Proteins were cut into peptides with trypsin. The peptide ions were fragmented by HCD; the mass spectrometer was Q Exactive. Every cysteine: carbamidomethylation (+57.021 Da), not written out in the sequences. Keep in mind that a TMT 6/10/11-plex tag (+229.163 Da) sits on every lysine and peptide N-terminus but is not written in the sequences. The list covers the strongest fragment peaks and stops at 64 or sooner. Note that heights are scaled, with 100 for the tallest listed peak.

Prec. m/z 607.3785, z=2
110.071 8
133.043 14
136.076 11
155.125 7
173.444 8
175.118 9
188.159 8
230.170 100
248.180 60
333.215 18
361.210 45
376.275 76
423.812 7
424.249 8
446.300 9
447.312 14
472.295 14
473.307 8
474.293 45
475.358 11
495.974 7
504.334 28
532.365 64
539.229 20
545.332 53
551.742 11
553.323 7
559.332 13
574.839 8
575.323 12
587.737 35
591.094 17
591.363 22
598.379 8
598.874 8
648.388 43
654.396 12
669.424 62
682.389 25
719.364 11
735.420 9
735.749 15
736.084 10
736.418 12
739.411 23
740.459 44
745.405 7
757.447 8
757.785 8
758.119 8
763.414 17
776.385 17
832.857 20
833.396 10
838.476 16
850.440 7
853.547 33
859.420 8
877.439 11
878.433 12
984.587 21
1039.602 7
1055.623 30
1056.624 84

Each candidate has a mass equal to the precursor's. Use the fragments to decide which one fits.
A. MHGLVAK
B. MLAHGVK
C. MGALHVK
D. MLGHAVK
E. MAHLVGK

Pick B, MLAHGVK.

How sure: firm
Fragment ions: imm H (110.071) | whole tag (230.170) | a1+ (333.215) | b1+ (361.210) | y1+ (376.275) | a2+ (446.300) | b2+ (474.293) | y3+ (532.365) | b3+ (545.332) | a4+ (654.396) | y4+ (669.424) | b4+ (682.389) | b5+ (739.411) | y5+ (740.459) | b6+ (838.476) | y6+ (853.547)